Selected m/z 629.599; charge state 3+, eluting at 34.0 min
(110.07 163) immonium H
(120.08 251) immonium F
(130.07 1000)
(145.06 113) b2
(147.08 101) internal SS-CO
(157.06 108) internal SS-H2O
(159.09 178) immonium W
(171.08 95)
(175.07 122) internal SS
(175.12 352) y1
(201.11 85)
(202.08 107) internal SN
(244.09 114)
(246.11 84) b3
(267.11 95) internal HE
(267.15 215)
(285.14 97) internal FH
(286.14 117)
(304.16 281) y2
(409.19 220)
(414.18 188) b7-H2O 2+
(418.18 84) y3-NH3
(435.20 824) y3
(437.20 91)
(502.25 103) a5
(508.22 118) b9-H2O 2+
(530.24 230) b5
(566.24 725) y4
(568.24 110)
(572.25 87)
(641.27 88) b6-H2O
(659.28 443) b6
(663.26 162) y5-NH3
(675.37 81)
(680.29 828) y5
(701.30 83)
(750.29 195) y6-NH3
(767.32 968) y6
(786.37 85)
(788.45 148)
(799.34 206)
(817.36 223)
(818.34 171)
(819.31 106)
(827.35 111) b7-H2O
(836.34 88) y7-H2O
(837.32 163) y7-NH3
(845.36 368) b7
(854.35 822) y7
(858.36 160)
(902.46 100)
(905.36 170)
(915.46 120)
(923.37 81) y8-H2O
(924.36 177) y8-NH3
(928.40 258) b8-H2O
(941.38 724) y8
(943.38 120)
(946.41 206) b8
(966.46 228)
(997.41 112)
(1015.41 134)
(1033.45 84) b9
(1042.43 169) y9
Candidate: SGTFHEWTSSSNMMER
How sure: 99%
Elemental formula: C78H115N23O28S2; Matched intensity: 70%; Bond coverage: 13 of 15; Protein match: Serpin B11 (SERPINB11, Q96P15); Species: Homo sapiens; Neutral mass: 1885.775 Da

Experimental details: Organism(s): Homo sapiens. Peptide fragmentation: HCD.